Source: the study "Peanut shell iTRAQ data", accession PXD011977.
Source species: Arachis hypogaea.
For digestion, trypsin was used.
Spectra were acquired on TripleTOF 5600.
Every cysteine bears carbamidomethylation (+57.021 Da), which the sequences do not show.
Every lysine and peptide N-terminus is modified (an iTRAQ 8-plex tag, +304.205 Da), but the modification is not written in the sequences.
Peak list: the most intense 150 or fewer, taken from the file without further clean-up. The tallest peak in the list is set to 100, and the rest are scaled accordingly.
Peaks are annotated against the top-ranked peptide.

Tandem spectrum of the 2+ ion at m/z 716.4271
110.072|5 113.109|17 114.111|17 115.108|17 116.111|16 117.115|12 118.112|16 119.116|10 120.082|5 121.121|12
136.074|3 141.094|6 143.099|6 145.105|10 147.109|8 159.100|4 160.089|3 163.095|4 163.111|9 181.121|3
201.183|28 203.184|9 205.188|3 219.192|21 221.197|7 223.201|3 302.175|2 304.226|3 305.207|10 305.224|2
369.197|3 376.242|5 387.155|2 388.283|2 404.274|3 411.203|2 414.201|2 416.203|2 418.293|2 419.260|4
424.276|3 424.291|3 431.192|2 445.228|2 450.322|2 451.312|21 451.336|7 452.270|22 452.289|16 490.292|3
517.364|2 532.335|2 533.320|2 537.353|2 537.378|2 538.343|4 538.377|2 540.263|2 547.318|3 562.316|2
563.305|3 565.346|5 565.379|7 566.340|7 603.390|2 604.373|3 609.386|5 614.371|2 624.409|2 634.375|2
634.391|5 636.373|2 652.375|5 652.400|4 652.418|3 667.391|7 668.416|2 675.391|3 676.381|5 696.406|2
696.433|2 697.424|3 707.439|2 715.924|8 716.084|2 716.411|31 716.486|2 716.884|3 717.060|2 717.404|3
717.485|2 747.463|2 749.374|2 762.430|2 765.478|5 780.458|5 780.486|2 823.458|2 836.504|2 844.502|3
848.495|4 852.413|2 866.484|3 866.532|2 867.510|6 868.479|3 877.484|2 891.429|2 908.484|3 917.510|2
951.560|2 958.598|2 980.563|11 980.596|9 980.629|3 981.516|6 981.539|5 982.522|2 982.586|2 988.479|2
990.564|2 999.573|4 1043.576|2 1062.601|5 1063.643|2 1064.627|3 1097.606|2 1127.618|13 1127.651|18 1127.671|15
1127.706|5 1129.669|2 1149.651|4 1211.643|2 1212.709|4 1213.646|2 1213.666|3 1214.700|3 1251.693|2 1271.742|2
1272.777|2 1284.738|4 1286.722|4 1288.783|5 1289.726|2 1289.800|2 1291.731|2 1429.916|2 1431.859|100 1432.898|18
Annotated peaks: 451.312 = y1 +K, 566.340 = y2 +D, 667.391 = y3 +T, 780.486 = y4 +L, 867.510 = y5 +S, 980.596 = y6 +L, 452.289 = b1 +F, 652.400 = b3 +LS, 765.478 = b4 +L, 866.532 = b5 +T, 981.539 = b6 +D, 634.391 = b3-H2O, 747.463 = b4-H2O, 424.291 = a1, 537.378 = a2, 624.409 = a3, 707.439 = p-H2O^2, 1431.859 = p, 113.109 = reporter, 114.111 = reporter, 115.108 = reporter, 116.111 = reporter, 117.115 = reporter, 118.112 = reporter, 119.116 = reporter, 121.121 = reporter
Candidates:
1) FLSLTDK, confident, 99%
Chemical formula: C52[13C]14H110N14[15N]2O18
Calculated monoisotopic mass: 1430.8594 Da
Intensity explained: 37%
Bond coverage: 6 of 6
Residues the ladder does not order: none